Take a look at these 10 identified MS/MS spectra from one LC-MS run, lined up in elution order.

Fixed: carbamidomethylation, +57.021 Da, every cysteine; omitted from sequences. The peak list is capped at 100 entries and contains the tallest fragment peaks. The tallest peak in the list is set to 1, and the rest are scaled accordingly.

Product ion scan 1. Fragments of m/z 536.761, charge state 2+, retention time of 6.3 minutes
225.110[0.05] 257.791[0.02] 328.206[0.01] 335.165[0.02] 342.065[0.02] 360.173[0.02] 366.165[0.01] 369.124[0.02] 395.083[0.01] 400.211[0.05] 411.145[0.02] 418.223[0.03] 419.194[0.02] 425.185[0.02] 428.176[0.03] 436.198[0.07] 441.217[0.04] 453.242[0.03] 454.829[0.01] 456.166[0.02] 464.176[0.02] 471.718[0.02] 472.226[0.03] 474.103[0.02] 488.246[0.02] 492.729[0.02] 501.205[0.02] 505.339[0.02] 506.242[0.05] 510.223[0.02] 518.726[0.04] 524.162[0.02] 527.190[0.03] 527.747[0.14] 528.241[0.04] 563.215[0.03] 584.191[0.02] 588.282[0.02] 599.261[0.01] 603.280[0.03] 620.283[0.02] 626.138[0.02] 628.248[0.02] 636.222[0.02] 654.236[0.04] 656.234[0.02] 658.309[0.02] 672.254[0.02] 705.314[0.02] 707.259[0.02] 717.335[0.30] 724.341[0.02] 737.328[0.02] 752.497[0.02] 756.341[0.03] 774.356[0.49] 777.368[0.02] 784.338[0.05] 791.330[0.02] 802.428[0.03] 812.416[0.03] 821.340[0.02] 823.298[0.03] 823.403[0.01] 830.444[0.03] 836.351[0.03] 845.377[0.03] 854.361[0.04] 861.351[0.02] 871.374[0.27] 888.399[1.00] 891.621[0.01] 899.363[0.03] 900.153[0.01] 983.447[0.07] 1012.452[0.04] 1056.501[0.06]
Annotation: 888.399 (y9) | 774.356 (y8) | 717.335 (y7) | 871.374 (y9-NH3) | 784.338 (b8) | 400.211 (y4-H2O) | 756.341 (y8-H2O) | 418.223 (y4) | 453.242 (b5) | 620.283 (y6) | 492.729 (y10-NH3 2+)
Assignment: AINGPDSEAAK (99%)
Modifications: none
Chemical formula: C44H73N13O18
Theoretical neutral mass: 1071.5197 Da
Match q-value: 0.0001
Organism: Periconia digitata

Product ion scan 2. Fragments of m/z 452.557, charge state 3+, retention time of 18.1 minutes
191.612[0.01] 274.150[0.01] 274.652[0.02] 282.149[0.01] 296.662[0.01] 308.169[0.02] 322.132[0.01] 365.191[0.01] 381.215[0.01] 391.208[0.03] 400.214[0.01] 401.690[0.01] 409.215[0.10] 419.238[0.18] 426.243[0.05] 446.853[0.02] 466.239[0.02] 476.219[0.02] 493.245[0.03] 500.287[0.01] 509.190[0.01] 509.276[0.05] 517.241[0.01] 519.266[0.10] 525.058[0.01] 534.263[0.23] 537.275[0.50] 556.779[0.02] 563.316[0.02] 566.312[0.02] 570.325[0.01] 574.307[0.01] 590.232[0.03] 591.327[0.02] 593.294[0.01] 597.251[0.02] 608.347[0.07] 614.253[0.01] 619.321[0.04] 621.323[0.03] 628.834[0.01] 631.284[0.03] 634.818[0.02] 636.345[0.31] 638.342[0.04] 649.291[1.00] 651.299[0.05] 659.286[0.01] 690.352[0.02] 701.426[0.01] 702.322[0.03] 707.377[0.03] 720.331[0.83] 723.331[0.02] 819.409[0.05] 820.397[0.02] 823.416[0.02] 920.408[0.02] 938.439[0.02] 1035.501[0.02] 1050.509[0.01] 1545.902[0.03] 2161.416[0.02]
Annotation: 649.291 (y5) | 720.331 (y6) | 537.275 (b5) | 636.345 (b6) | 534.263 (y4) | 419.238 (y3) | 519.266 (b5-H2O) | 409.215 (b4) | 608.347 (a6) | 509.276 (a5) | 819.409 (y7) | 619.321 (b6-NH3) | 702.322 (y6-H2O) | 707.377 (b7) | 631.284 (y5-H2O) | 391.208 (b4-H2O) | 920.408 (b9-NH3) | 308.169 (b3) | 690.352 (b7-NH3) | 466.239 (HVTQ internal) | 400.214 (TQVA internal) | 517.241 (y4-NH3) | 401.690 (y7-NH3 2+) | 1050.509 (b10)
Assignment: AHVTQVADDIMR (99%)
Modifications: none
Chemical formula: C56H94N18O19S
Theoretical neutral mass: 1354.6663 Da
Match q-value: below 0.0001
Organism: Periconia digitata

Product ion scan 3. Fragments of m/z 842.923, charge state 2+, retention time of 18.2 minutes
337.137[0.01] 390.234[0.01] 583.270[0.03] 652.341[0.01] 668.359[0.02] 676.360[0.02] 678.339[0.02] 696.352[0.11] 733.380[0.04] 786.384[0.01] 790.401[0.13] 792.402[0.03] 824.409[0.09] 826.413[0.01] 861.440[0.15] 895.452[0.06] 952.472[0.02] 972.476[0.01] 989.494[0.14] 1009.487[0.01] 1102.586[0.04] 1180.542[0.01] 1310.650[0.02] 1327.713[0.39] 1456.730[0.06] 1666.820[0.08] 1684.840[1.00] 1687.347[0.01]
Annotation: 1684.840 (precursor) | 861.440 (y11) | 989.494 (y12) | 790.401 (y10) | 696.352 (b6) | 824.409 (b7) | 1456.730 (y16) | 895.452 (b8) | 733.380 (y9) | 1102.586 (y13) | 583.270 (b5) | 1310.650 (y15-NH3) | 676.360 (y8) | 668.359 (a6) | 678.339 (b6-H2O) | 952.472 (b9) | 972.476 (y12-NH3) | 1009.487 (b10) | 786.384 (y17 2+) | 390.234 (y4)
Assignment: LDEPQLQAGGGSAAATAK (99%)
Modifications: none
Chemical formula: C70H117N21O27
Theoretical neutral mass: 1683.8428 Da
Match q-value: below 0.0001
Organism: Periconia digitata

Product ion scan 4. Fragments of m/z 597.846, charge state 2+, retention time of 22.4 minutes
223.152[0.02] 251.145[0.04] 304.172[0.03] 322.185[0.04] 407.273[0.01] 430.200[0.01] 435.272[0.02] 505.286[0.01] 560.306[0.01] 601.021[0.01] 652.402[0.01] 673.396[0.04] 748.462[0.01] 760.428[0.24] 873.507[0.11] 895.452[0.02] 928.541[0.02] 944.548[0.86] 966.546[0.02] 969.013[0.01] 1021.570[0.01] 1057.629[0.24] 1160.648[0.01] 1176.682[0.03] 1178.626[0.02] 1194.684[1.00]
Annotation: 1194.684 (precursor) | 944.548 (y9) | 760.428 (y7) | 1057.629 (y10) | 873.507 (y8) | 673.396 (y6) | 322.185 (b3) | 251.145 (b2) | 304.172 (b3-H2O) | 223.152 (a2) | 435.272 (b4) | 407.273 (a4) | 748.462 (b7) | 560.306 (y5) | 430.200 (y4-NH3)
Assignment: HIAISLINSAR (99%)
Modifications: none
Chemical formula: C52H91N17O15
Theoretical neutral mass: 1193.6881 Da
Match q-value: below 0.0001
Organism: Periconia digitata

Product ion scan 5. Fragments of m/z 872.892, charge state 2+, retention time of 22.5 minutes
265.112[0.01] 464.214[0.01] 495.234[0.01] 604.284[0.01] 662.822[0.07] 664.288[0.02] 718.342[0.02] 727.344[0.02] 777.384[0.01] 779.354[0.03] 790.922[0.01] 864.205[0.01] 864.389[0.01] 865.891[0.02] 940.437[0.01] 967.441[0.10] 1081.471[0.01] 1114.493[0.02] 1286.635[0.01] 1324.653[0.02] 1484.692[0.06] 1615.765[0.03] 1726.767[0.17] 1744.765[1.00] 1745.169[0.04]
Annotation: 1744.765 (precursor) | 1484.692 (y13) | 1615.765 (y14) | 664.288 (y6) | 940.437 (y8) | 777.384 (y7) | 864.389 (precursor-NH3 2+) | 1081.471 (b9) | 464.214 (y4)
Assignment: EMSKEEAYIAEMDAK (90%)
Modifications: none
Chemical formula: C73H117N17O28S2
Theoretical neutral mass: 1743.7695 Da
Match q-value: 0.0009
Organism: Periconia digitata

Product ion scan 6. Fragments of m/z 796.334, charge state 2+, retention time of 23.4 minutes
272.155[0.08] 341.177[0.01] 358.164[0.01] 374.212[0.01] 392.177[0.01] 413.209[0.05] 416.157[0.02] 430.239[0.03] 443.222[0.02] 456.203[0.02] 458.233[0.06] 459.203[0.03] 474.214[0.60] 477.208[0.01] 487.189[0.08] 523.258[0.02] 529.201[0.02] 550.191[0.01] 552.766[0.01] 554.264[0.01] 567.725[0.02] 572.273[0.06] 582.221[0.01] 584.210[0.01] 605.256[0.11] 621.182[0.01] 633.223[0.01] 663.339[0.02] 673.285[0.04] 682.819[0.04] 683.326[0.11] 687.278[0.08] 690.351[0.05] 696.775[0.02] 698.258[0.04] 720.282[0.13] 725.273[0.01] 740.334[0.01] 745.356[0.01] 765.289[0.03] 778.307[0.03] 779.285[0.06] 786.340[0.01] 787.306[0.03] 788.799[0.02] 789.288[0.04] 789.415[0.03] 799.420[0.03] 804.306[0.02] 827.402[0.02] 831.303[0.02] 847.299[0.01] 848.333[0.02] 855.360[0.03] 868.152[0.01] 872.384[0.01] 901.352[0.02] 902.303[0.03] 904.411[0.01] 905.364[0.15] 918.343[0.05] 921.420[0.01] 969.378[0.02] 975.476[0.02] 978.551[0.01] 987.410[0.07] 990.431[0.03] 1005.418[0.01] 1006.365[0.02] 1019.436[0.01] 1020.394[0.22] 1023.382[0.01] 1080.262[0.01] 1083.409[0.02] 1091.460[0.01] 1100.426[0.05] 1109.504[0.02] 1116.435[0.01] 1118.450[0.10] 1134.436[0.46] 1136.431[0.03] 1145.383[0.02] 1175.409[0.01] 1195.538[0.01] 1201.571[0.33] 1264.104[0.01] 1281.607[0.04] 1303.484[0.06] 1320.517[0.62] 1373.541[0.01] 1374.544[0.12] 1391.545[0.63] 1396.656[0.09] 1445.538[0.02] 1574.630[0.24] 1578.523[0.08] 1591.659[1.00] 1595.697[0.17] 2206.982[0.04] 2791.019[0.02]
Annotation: 1591.659 (precursor) | 1391.545 (y12) | 1320.517 (y11) | 474.214 (y4) | 1134.436 (y10) | 1020.394 (y9) | 905.364 (y8) | 720.282 (y6) | 1374.544 (y12-NH3) | 605.256 (y5) | 1118.450 (b10) | 487.189 (AWND internal) | 687.278 (y12-H2O 2+) | 272.155 (b3) | 987.410 (b9) | 458.233 (b4) | 1303.484 (y11-NH3) | 572.273 (b5) | 1100.426 (b10-H2O) | 430.239 (a4) | 855.360 (b8-NH3) | 456.203 (y4-H2O) | 848.333 (y7) | 567.725 (y10 2+) | 1445.538 (b13) | 831.303 (y7-NH3) | 416.157 (y7-NH3 2+) | 872.384 (b8) | 554.264 (b5-H2O) | 1116.435 (y10-H2O) | 1373.541 (y12-H2O)
Assignment: SIAWNDGQDMPDDK (99%)
Modifications: none
Chemical formula: C66H98N18O26S
Theoretical neutral mass: 1590.6620 Da
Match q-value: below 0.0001
Organism: Periconia digitata

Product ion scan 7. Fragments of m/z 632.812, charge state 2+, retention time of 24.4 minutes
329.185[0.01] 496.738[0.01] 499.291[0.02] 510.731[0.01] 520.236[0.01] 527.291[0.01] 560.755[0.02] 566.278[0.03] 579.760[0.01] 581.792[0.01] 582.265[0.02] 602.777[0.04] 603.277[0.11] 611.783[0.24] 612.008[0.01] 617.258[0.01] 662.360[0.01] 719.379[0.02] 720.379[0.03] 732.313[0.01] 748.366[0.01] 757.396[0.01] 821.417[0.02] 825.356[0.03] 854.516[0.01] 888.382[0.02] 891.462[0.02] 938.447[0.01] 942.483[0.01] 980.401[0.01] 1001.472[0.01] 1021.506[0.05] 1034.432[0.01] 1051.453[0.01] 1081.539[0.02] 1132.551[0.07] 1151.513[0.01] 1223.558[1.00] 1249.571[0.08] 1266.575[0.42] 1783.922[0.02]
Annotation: 603.277 (b6) | 891.462 (y8) | 719.379 (y6) | 499.291 (y4) | 662.360 (y5)
Assignment: LMEATGYLPNR (90%)
Modifications: none
Chemical formula: C55H89N15O17S
Theoretical neutral mass: 1263.6282 Da
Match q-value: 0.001
Organism: Periconia digitata

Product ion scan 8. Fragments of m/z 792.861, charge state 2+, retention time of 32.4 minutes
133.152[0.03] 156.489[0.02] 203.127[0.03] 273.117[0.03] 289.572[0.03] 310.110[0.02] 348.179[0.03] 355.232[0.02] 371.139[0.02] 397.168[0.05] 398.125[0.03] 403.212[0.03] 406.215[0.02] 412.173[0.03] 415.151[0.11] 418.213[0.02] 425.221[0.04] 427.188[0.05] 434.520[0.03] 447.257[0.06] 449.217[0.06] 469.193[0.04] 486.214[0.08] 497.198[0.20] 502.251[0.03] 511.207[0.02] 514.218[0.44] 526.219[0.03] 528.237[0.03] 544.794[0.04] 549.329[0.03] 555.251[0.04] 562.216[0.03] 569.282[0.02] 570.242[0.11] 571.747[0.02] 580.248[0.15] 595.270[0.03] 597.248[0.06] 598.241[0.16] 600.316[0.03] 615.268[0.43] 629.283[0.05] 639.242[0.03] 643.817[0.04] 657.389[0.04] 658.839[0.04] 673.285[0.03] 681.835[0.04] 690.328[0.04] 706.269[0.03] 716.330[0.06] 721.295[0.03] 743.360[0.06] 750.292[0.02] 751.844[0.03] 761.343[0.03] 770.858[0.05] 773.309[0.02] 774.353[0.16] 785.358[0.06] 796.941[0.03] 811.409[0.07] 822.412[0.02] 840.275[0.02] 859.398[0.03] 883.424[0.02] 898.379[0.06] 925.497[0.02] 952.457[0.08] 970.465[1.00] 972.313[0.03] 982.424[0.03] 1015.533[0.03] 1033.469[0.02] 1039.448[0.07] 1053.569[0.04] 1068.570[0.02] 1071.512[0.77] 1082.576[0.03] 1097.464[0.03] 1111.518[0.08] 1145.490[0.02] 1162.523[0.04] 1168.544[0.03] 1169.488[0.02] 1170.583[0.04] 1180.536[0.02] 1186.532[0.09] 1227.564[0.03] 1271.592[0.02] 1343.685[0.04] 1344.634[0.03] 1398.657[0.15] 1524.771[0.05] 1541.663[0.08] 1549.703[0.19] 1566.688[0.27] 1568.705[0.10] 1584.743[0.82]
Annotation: 970.465 (y8) | 1071.512 (y9) | 514.218 (b6) | 615.268 (b7) | 497.198 (b6-NH3) | 598.241 (b7-NH3) | 774.353 (y6) | 1398.657 (y13) | 415.151 (b5) | 952.457 (y8-H2O) | 811.409 (b9) | 597.248 (b7-H2O) | 1170.583 (y10) | 1162.523 (b12) | 398.125 (b5-NH3) | 1145.490 (b12-NH3)
Assignment: DAGGNVTPVGYMFEK (90%)
Modifications: none
Chemical formula: C70H105N17O23S
Theoretical neutral mass: 1583.7290 Da
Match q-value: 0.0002
Organism: Periconia digitata

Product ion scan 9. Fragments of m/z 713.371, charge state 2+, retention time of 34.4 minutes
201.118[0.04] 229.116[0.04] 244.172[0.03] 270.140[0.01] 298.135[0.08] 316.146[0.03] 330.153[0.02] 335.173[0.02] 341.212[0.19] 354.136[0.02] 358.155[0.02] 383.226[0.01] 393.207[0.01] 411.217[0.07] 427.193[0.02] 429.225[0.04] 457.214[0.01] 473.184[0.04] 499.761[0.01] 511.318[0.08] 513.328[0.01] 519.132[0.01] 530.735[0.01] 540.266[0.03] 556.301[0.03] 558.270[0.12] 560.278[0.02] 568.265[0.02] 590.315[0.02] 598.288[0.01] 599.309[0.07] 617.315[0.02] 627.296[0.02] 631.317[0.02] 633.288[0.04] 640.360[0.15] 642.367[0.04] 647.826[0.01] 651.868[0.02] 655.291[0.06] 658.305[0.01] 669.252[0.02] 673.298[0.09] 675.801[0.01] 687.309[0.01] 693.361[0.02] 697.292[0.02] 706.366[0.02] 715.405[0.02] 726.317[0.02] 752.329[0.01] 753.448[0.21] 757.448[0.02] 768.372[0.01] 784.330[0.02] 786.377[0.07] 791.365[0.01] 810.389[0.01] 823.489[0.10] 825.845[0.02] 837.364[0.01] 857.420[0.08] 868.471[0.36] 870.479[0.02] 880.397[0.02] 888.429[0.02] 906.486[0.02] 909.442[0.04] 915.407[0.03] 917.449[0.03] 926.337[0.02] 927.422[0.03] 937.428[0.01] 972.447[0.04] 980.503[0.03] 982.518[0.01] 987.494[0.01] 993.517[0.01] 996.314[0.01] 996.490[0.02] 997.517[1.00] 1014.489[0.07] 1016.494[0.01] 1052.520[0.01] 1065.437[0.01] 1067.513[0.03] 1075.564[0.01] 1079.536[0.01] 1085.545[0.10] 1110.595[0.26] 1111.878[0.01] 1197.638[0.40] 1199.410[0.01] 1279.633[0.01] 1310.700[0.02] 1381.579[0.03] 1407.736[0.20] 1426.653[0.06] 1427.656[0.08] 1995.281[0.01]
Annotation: 997.517 (y9) | 1197.638 (y11) | 868.471 (y8) | 1110.595 (y10) | 753.448 (y7) | 341.212 (y3) | 640.360 (y6) | 558.270 (b5) | 1085.545 (b10) | 673.298 (b6) | 511.318 (y5) | 298.135 (b3-H2O) | 786.377 (b7) | 1014.489 (b9) | 599.309 (y11 2+) | 411.217 (b4-H2O) | 655.291 (b6-H2O) | 229.116 (b2) | 201.118 (a2) | 429.225 (b4) | 1067.513 (b10-H2O) | 316.146 (b3) | 915.407 (b8) | 540.266 (b5-H2O) | 980.503 (y9-NH3) | 358.155 (IED internal) | 996.490 (b9-H2O) | 1310.700 (y12) | 590.315 (y11-H2O 2+) | 768.372 (b7-H2O) | 1279.633 (b12)
Assignment: DLSIEDIEVAPPK (99%)
Modifications: none
Chemical formula: C63H104N14O23
Theoretical neutral mass: 1424.7399 Da
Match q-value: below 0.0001
Organism: Periconia digitata

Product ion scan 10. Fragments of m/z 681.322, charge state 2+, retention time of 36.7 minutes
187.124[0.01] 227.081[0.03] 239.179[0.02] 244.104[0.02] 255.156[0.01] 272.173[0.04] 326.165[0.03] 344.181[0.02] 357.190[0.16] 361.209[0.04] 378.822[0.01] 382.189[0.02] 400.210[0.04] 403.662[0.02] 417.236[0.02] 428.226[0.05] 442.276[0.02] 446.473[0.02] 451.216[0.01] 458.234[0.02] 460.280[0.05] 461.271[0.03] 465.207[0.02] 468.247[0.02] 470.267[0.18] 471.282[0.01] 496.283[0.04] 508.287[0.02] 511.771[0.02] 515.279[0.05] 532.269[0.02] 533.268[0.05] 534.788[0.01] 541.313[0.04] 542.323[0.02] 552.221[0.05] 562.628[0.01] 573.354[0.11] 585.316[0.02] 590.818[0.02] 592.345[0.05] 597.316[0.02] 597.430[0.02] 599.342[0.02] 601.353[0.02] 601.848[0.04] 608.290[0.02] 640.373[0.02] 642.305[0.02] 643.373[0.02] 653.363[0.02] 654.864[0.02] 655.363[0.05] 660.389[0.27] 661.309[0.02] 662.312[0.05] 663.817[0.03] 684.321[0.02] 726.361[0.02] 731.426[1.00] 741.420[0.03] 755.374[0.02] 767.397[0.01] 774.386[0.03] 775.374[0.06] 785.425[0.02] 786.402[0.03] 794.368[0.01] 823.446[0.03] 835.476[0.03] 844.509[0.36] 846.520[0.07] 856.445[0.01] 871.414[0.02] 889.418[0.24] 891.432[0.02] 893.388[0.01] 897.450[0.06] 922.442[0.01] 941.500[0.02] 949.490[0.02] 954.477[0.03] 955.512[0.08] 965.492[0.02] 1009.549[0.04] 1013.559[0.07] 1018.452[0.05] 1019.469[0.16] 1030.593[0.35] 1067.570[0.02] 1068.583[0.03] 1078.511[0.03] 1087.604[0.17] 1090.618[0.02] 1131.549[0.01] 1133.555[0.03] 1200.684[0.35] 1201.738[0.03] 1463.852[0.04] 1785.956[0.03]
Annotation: 889.418 (y7) | 1018.452 (y8) | 400.210 (y3-NH3) | 326.165 (b3-H2O) | 774.386 (y6) | 344.181 (b3) | 661.309 (y5) | 417.236 (y3) | 871.414 (y7-H2O) | 608.290 (y10-NH3 2+) | 532.269 (y4) | 1131.549 (y9)
Assignment: (ac)-STLEDLEDIER (90%)
Modifications: acetylation on the N-terminus
Chemical formula: C56H92N14O25
Theoretical neutral mass: 1360.6358 Da
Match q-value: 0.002
Organism: Periconia digitata

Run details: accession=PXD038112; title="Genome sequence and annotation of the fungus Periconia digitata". In terms of species, the sample is from Periconia digitata. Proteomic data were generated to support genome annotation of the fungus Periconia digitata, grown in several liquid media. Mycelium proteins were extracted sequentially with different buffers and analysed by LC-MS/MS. Sample conditions: strain: Y3 (CNCM I-4278); material: mycelium. The proteins were cleaved with trypsin. Mass spectrometer used: timsTOF Pro.